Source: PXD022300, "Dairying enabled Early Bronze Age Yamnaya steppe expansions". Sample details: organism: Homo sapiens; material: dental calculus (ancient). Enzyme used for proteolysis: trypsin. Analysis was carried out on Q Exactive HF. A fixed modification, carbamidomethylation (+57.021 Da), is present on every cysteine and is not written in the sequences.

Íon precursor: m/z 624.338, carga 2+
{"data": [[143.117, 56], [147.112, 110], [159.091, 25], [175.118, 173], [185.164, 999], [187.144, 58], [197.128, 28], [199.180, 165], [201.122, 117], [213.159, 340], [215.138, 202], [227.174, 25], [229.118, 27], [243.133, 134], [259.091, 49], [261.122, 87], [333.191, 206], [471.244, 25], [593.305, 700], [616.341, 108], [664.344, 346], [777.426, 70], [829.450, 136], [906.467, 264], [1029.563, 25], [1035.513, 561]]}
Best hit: VIEEIAPYWK (near certain, 99%)
Modifications: none; Calculated monoisotopic mass: 1246.6598 Da; Matched intensity: 82%; Precursor neutral mass: 1246.661 Da
Matched peaks:
147.112,y1
159.091,W immonium
185.164,a2
213.159,b2
215.138,int(IE-CO)
243.133,int(IE)
259.091,int(EE)
261.122,int(PY)
333.191,y2
471.244,b4
593.305,y4
664.344,y5
777.426,y6
906.467,y7
1035.513,y8